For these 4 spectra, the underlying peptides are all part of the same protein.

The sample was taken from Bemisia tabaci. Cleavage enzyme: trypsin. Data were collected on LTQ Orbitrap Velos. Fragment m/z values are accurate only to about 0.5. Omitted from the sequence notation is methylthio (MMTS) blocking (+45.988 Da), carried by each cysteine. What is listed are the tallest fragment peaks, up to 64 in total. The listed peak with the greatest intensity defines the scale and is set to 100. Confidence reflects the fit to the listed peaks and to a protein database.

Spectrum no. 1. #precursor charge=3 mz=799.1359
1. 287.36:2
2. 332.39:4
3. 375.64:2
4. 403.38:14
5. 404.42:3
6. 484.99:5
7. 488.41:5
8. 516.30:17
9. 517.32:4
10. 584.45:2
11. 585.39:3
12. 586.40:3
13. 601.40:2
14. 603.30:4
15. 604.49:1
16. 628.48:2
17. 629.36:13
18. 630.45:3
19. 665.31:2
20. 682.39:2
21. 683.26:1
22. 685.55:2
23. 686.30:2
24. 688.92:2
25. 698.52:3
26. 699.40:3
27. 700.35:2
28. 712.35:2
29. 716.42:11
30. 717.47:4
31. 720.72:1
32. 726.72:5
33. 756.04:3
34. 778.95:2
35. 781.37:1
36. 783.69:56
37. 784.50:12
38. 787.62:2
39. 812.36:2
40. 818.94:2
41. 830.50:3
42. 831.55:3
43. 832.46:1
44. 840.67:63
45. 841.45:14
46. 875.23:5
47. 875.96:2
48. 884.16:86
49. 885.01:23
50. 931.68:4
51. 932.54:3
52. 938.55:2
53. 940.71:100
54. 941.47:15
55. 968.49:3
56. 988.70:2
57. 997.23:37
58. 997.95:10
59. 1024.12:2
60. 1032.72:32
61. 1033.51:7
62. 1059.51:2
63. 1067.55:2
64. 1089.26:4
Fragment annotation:
403.38: b4
404.42: b4 isotope
516.30: b5
517.32: b5 isotope
601.40: a6
629.36: b6
630.45: b6 isotope
716.42: b7
717.47: b7 isotope
783.69: y15(2+)
830.50: b8
840.67: y16(2+)
884.16: y17(2+)
940.71: y18(2+)
968.49: y9
997.23: y19(2+)
1032.72: y20(2+)
1089.26: y21(2+)
Candidates:
1. AFIAIISNPVNSTVPIAAEVLKK | 99%

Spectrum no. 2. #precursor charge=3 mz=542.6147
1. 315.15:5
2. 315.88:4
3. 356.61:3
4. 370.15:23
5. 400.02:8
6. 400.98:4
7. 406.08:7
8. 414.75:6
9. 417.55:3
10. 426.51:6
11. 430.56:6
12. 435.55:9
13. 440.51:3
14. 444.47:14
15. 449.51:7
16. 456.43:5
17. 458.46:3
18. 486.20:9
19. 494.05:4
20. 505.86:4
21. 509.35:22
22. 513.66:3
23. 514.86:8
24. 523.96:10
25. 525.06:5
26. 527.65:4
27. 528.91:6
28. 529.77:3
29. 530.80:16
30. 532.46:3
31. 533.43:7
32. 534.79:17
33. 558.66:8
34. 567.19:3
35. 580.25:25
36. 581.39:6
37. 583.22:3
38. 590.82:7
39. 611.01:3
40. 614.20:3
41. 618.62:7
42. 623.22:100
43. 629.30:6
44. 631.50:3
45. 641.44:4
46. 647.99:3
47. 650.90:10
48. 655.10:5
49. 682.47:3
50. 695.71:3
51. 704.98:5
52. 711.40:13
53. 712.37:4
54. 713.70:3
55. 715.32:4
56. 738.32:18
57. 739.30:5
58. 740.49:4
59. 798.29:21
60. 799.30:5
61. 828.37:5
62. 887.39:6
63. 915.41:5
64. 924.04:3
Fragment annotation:
400.02: y8(2+)
509.35: y5
514.86: b12-H2O(2+)
523.96: b12(2+)
580.25: y6
581.39: y6 isotope
711.40: y7
712.37: y7 isotope
715.32: b9
798.29: y8
799.30: y8 isotope
828.37: b10
915.41: b11
Candidates:
1. AKAGAGSATLSMAYAGAK | 99%

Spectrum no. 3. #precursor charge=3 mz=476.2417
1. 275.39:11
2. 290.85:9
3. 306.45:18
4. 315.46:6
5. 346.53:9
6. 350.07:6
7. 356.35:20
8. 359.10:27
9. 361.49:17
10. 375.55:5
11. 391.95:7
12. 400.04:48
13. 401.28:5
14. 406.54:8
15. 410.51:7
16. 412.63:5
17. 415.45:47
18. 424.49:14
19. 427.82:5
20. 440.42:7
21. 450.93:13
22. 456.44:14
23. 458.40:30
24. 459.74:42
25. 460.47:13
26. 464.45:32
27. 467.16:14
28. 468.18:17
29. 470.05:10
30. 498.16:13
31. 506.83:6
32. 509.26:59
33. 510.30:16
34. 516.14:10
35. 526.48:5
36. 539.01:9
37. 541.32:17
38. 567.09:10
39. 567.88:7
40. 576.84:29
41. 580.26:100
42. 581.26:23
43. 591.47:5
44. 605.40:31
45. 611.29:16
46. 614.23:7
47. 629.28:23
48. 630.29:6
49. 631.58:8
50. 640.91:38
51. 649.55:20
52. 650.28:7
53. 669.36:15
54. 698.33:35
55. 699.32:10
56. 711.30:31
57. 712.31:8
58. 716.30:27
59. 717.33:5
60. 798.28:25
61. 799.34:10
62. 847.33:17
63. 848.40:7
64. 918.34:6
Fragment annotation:
290.85: y6(2+)
356.35: y7(2+)
359.10: b9(2+)
400.04: y8(2+)
415.45: b10-H2O(2+)
424.49: b10(2+)
456.44: y9(2+)
459.74: b11(2+)
506.83: y10(2+)
509.26: y5
510.30: y5 isotope
516.14: b7
541.32: b12(2+)
576.84: b13(2+) or y12-H2O(2+)
580.26: y6
581.26: y6 isotope
605.40: b14(2+)
611.29: b8-H2O
614.23: y13(2+)
629.28: b8
630.29: b8 isotope
640.91: b15(2+)
650.28: y14(2+)
698.33: b9-H2O
699.32: b9-H2O isotope
711.30: y7
712.31: y7 isotope
716.30: b9
717.33: b9 isotope
798.28: y8
799.34: y8 isotope
847.33: b10
848.40: b10 isotope
918.34: b11
Candidates:
1. AGAGSATLSMAYAGAK | 90%

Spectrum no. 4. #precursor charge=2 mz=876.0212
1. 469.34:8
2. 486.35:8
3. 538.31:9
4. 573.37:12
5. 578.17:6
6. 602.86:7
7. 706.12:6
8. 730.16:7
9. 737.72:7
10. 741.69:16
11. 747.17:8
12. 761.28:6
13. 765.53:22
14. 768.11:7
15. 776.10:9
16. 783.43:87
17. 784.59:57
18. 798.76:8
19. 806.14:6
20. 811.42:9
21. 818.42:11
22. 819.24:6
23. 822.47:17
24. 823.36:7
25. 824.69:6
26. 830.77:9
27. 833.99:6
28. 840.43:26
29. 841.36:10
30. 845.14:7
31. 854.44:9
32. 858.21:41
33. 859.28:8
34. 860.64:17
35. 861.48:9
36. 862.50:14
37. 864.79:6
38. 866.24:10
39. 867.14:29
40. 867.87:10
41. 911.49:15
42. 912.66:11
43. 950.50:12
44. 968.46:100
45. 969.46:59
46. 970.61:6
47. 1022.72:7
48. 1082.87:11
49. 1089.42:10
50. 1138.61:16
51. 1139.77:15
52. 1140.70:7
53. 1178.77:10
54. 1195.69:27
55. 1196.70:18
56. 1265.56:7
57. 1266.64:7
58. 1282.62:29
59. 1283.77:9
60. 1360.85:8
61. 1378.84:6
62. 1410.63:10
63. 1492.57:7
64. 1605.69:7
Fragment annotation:
469.34: b6 or y4-NH3
486.35: y4
538.31: b7-H2O
573.37: y5
706.12: y15(2+)
741.69: y16(2+)
783.43: b10 or y7
822.47: b11-H2O
823.36: b11-H2O isotope
840.43: b11
841.36: b11 isotope
867.14: precursor-H2O(2+)
911.49: y8
912.66: y8 isotope
950.50: b12-H2O
968.46: b12 or y9
1138.61: y11
1195.69: y12
1196.70: y12 isotope
1265.56: b15
1282.62: y13
1283.77: y13 isotope
1360.85: b16-H2O
1378.84: b16
1410.63: y15
Candidates:
1. VAVAGASGGIGQPLSLLLK | 99%

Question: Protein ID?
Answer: Malate dehydrogenase (BEMITA_LOCUS7551, A0A7S5HG64).

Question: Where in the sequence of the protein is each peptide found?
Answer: VAVAGASGGIGQPLSLLLK (31-49), AFIAIISNPVNSTVPIAAEVLKK (139-161), AKAGAGSATLSMAYAGAK (244-261), AGAGSATLSMAYAGAK (246-261).

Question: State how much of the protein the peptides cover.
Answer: Out of 342 residues, 60; that is 18%.